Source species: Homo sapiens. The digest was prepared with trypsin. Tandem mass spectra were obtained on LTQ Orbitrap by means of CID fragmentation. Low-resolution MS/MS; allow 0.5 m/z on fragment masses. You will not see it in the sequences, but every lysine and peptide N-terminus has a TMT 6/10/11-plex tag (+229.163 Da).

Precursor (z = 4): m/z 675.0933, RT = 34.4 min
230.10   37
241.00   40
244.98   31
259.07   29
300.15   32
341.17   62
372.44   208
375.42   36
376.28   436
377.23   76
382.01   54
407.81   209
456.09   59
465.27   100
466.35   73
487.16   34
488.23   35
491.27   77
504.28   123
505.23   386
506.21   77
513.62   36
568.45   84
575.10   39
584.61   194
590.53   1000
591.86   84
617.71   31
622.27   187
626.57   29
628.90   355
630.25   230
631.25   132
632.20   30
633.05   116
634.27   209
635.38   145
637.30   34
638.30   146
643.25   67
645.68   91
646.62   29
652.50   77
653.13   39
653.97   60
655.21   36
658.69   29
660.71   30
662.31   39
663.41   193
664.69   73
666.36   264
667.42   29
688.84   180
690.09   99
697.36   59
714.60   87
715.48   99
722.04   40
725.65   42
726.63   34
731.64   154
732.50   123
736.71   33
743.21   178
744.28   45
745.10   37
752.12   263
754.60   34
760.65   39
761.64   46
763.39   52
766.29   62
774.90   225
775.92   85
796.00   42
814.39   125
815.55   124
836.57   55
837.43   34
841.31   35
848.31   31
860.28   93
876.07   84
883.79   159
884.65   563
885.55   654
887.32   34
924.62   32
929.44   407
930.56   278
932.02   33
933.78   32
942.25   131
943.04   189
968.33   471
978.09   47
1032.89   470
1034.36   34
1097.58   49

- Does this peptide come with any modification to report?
  The answer is no.

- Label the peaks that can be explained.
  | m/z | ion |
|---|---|
| 376.28 | y1 +K |
| 505.23 | y2 +E |
| 634.27 | y3 +E |
| 763.39 | y4 +E |
| 666.36 | y9²⁺ |
| 884.65 | y13²⁺ |
| 590.53 | y13³⁺ |
| 942.25 | y14²⁺ +D |
| 628.90 | y14³⁺ |
| 690.09 | y16³⁺ +LA |
| 630.25 | b4 |
| 814.39 | b6 +LA |
| 407.81 | b6²⁺ |
| 929.44 | b7 +D |
| 883.79 | b14²⁺ |
| 968.33 | b16²⁺ +PA |
| 1032.89 | b17²⁺ +E |
| 488.23 | y2-NH3 |
| 377.23 | y1 iso1 |
| 506.21 | y2 iso1 |
| 930.56 | b7 iso1 |

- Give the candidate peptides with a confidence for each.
    LASELADPDQPREDPAEEEK	almost certain